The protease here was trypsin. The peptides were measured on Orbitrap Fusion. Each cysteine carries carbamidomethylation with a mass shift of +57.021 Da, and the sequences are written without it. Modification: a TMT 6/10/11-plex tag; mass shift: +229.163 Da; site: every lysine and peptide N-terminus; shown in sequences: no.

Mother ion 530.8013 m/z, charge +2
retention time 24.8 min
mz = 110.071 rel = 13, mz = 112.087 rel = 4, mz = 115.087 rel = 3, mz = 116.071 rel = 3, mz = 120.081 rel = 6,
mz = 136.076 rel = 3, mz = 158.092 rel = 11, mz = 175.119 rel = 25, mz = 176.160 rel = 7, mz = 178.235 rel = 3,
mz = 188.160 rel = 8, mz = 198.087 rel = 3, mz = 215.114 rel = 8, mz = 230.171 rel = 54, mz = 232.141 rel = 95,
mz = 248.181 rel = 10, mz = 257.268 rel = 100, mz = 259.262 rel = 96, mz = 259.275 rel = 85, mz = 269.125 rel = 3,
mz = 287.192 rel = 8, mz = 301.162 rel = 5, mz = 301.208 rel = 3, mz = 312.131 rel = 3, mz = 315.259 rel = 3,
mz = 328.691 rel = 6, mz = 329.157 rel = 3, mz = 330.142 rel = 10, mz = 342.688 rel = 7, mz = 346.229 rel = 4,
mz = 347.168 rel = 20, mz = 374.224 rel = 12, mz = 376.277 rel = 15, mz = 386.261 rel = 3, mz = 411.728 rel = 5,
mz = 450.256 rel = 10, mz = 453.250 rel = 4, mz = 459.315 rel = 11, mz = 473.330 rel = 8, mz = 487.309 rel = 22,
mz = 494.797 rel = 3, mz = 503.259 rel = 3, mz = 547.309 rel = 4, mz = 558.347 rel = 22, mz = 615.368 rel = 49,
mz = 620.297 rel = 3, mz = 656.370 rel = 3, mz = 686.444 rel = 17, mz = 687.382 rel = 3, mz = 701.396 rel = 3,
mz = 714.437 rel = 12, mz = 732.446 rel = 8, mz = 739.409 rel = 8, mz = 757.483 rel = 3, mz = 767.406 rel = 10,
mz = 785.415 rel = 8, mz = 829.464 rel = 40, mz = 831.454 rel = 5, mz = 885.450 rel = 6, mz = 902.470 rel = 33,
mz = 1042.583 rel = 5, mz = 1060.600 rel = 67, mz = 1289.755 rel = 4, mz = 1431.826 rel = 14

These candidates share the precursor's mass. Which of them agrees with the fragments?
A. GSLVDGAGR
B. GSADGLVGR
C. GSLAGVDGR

Answer: C
A count of matched b and y ions gives 8 for A, 6 for B and 12 for C.

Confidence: almost certain, 99%
Peak labels: 232.141 (y2); 1060.600 (precursor); 230.171 (whole tag); 615.368 (b5); 829.464 (b7); 175.119 (y1); 558.347 (b4); 487.309 (b3); 347.168 (y3); 686.444 (a6); 714.437 (b6); 374.224 (b2); 158.092 (y1-NH3); 459.315 (a3); 330.142 (y3-NH3); 287.192 (b1); 215.114 (y2-NH3); 346.229 (a2); 112.087 (immonium R-NH3); 329.157 (y3-H2O); 687.382 (y7); 503.259 (y5)